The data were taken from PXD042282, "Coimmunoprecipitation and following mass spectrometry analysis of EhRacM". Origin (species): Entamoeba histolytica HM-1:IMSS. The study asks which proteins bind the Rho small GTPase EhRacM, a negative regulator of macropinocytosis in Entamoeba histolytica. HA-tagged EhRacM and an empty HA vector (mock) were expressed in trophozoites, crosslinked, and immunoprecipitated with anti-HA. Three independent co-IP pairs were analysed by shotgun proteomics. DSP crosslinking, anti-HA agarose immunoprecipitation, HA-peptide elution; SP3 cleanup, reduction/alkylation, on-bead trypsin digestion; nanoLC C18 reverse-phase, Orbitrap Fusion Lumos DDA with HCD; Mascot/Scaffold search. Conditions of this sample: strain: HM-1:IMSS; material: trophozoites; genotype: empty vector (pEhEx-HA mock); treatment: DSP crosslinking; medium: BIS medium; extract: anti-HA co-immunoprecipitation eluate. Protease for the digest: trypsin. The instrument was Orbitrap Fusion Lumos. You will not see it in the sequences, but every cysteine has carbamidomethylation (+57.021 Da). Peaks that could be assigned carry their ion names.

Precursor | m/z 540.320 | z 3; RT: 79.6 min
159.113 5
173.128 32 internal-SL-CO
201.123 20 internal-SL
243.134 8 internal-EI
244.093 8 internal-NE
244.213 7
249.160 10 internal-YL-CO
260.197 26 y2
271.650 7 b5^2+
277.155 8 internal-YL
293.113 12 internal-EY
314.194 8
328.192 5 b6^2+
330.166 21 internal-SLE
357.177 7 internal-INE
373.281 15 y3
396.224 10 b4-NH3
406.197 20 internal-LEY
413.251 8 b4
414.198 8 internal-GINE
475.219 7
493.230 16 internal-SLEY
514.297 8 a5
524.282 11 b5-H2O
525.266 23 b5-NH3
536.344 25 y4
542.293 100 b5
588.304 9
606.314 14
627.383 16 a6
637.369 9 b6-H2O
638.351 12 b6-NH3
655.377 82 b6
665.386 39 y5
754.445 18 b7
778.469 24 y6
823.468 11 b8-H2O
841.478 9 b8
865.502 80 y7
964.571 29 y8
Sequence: KGINEIVSLEYLLK (99%)
Modifications: none
Chemical formula: C75H127N17O22
Intensity explained: 94%
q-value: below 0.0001
Source protein: SnoRNA binding protein, putative (EHI_183900, C4MAW3)
Protein positions: 37-50
Taxon: Entamoeba histolytica
Neutral mass: 1617.938 Da
Residues the ladder does not order: K1-N4, L13-K14